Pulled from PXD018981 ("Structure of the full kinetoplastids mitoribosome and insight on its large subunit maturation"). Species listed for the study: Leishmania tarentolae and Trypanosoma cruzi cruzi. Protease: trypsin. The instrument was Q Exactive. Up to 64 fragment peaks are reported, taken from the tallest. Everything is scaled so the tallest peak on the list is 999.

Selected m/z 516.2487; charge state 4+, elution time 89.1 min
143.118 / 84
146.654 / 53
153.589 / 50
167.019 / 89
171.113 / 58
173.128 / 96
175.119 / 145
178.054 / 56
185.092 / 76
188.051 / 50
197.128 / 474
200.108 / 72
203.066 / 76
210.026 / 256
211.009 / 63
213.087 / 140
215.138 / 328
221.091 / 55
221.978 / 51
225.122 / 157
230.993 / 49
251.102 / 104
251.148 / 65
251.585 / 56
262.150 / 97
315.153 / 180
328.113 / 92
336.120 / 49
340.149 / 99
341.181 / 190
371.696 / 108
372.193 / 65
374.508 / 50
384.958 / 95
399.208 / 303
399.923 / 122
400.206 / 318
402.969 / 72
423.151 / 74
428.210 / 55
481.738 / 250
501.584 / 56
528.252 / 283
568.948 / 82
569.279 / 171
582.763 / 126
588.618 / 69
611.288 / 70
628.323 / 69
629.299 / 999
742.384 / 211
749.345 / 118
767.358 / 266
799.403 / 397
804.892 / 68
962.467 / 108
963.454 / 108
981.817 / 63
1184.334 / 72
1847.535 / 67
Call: ELDPDKSLSDYGITEHSR
Probability correct: 99%
Modifications: none | Molecular formula: C87H136N24O34 | Theoretical neutral mass: 2060.9651 Da | Bonds covered: 10 of 17 | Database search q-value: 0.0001 | Residues whose order the peaks leave open: E1-D3, P4-L8, S9-D10
Peak annotations:
- 143.12: internal GI-28
- 171.11: internal GI
- 175.12: y1
- 185.09: internal DP-28
- 200.11: y3^2
- 203.07: internal SD
- 213.09: internal DP
- 215.14: a2
- 221.09: internal YG
- 225.12: b2-18
- 262.15: y2
- 315.15: y5^2
- 328.11: internal DPD
- 336.12: internal DYG
- 340.15: b3-18
- 341.18: internal PDK
- 371.70: y6^2
- 399.21: y3
- 400.21: y7^2
- 423.15: internal SDYG
- 428.21: internal PDKS
- 481.74: y8^2
- 528.25: y4
- 568.95: y15^3
- 582.76: y10^2
- 611.29: y5-18
- 629.30: y5
- 742.38: y6
- 767.36: b7-18
- 799.40: y7
- 962.47: y8